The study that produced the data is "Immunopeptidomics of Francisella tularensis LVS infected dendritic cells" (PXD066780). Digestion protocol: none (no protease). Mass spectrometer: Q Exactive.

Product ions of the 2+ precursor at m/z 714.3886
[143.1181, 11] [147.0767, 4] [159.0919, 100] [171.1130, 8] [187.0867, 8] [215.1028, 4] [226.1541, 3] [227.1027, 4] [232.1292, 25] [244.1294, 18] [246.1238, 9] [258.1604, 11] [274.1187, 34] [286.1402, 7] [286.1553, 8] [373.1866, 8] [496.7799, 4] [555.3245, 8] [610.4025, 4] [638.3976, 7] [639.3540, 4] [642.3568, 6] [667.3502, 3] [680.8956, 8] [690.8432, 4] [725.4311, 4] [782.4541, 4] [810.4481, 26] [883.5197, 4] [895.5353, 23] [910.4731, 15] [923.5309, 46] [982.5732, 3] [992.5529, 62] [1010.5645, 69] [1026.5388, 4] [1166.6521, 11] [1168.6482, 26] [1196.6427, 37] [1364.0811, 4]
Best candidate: AVDIRSPAISWVN [almost certain, 99%]
PTMs: none
Molecular formula: C64H102N18O19
Monoisotopic mass: 1426.7569 Da
Precursor error: +4.0 ppm
Bond coverage: 8 of 12
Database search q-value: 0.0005
Species: Mus musculus
Precursor neutral mass: 1426.763 Da
Order not fixed by the main ion series: A1-V2, I4-R5, P7-A8, V12-N13
Interpreted peaks:
143.1181	a2
159.0919	immonium W
171.1130	b2
215.1028	y2-NH3
232.1292	y2
246.1238	int(SW-CO)
258.1604	int(WV-CO)
274.1187	int(SW)
286.1402	b3
286.1553	int(WV)
373.1866	int(SWV)
496.7799	b10-H2O++
555.3245	b5
639.3540	b12-H2O++
642.3568	b6
782.4541	a8
810.4481	b8
895.5353	a9
923.5309	b9
982.5732	a10
992.5529	b10-H2O
1010.5645	b10
1168.6482	a11
1196.6427	b11